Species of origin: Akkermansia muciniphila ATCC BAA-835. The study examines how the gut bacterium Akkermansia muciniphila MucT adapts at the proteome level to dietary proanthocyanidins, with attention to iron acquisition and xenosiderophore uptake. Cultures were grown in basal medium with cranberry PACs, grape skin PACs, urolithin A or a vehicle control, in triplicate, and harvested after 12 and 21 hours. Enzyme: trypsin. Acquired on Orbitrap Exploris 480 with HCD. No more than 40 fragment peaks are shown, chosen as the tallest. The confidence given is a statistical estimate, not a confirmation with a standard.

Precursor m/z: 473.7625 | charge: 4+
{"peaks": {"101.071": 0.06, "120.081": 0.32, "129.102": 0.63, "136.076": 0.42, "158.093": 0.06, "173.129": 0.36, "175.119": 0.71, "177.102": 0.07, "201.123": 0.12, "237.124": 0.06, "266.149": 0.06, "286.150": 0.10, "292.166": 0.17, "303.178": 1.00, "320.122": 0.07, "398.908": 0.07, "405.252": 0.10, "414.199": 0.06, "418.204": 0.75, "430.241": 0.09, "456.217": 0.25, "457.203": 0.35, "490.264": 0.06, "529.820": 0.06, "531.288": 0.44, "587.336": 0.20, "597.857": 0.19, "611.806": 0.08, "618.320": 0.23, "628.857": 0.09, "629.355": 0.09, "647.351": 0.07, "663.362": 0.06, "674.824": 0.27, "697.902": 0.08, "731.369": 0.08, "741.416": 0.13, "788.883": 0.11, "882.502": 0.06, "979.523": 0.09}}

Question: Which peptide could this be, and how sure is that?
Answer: YKINQKLGLDTSLDQR
Estimated probability: 98%

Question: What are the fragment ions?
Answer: 175.12 = y1 +R | 303.18 = y2 +Q | 418.20 = y3 +D | 531.29 = y4 +L | 266.15 = y4(2+) | 618.32 = y5 +S | 292.17 = b2 +YK | 405.25 = b3 +I | 647.35 = b5 +NQ | 529.82 = b9(2+) | 587.34 = b10(2+) +D | 158.09 = y1-NH3 | 286.15 = y2-NH3 | 628.86 = b11-H2O(2+) | 173.13 = int. SL-CO | 201.12 = int. SL | 101.07 = Q immonium | 136.08 = Y immonium | 629.36 = b11-H2O(2+)+i

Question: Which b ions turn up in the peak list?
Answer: b2, b3, b5, b9 and b10.